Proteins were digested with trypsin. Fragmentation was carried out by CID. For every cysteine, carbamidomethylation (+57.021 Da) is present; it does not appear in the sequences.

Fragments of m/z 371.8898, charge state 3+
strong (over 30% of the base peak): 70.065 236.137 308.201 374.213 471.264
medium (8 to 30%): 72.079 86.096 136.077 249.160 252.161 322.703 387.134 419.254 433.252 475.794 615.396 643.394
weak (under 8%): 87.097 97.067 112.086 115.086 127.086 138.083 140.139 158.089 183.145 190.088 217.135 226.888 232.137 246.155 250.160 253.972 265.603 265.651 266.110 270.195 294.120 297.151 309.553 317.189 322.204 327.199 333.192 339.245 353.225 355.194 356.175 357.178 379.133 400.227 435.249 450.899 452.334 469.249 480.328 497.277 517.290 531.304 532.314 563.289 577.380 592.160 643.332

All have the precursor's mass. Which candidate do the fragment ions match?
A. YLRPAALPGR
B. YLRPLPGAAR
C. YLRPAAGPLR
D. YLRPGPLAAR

B, which is YLRPLPGAAR.

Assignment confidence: 99%
Peak assignments:
ion	m/z
y5(2+)	236.137
Imm-P	70.065
y5	471.264
y4	374.213
y9(2+)	475.794
Imm-L/I	86.096
b5	643.394
Imm-Y	136.077
a5	615.396
a2	249.160
b3	433.252
y8(2+)	419.254
y3	317.189
int. LRPL	480.328
Imm-R-NH3	112.086
b3(2+)	217.135
y2	246.155
b5(2+)	322.204